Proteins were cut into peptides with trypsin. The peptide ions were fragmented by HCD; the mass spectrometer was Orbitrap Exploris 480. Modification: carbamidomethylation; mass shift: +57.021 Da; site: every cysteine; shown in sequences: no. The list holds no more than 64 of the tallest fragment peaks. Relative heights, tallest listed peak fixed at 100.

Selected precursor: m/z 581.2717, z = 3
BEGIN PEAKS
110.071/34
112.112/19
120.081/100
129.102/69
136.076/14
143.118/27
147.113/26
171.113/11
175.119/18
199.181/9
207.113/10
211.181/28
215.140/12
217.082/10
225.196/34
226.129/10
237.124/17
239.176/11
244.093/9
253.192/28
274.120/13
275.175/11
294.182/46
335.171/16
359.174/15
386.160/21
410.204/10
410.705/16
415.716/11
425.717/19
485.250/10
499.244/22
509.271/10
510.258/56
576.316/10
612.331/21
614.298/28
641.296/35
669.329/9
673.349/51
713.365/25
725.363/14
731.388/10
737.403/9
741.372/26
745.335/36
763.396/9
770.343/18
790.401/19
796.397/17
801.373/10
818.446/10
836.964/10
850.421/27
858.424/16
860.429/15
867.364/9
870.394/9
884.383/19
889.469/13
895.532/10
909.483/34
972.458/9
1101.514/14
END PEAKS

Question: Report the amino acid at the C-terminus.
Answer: K (lysine).

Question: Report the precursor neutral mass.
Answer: 1740.793 Da. Working: subtract the proton mass 1.00728 from the m/z, then multiply by 3.

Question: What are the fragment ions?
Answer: 147.11 y1, 294.18 y2, 510.26 y4, 641.30 y5, 770.34 y6, 884.38 y7, 499.24 y8(2+), 485.25 b4, 614.30 b5, 745.34 b6, 858.42 b7, 972.46 b8, 1101.51 b9, 129.10 y1-18, 867.36 y7-17, 207.11 a2, 359.17 int(MLN), 110.07 imm H, 120.08 imm F

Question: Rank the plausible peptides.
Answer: FSLHEMLNEMSEFK (confident, 99%)

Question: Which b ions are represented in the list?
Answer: b4, b5, b6, b7, b8 and b9.